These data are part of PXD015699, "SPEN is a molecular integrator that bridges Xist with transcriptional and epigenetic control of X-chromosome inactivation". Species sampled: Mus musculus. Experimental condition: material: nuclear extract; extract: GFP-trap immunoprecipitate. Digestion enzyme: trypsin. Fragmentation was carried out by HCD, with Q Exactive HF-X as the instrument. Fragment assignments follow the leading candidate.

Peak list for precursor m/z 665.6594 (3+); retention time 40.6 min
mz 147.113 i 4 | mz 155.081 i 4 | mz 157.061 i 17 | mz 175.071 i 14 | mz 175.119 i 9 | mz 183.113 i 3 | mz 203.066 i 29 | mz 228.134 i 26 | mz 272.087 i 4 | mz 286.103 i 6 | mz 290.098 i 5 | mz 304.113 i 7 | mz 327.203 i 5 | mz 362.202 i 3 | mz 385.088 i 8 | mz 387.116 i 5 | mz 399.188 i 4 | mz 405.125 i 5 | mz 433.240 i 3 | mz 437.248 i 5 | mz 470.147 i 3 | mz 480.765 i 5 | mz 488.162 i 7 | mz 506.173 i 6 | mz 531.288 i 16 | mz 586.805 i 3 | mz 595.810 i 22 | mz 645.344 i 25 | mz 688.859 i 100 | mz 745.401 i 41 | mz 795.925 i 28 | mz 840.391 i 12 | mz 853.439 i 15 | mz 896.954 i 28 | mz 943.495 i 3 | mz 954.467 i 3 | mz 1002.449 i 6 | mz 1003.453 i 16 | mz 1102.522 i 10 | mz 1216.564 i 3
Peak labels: y1 at 175.119, y8 2+ at 437.248, y9 2+ at 480.765, y10 2+ at 531.288, y11 2+ at 595.810, y12 2+ at 645.344, y13 2+ at 688.859, y14 2+ at 745.401, y15 2+ at 795.925, y16 2+ at 853.439, y17 2+ at 896.954, y18 2+ at 954.467, b2 at 203.066, b3 at 290.098, b4 at 405.125, b5 at 506.173, y9-NH3 at 943.495, y11-H2O 2+ at 586.805, b3-H2O at 272.087, b4-H2O at 387.116, b5-H2O at 488.162, a2 at 175.071, int(SDT-H2O) at 286.103, int(SDT) at 304.113
Top candidate: SDSDTLSVETSPSSVATRR (prob. 99%)
Elemental formula: C79H135N25O35 | Monoisotopic mass: 1993.9552 Da | Backbone bonds with an ion: 12 of 18 | Source protein: DNA (cytosine-5)-methyltransferase 1 (Dnmt1, P13864) | Protein positions: 140-158 | Organism: Mus musculus | Residues whose order the peaks leave open: P12-R18
Probably mixed in: INVYYNEATGGK (2+, m/z 664.83): y1 at 147.113, b2 at 228.134, b3 at 327.203, y4 at 362.202, y5 at 433.240, y9 at 1002.449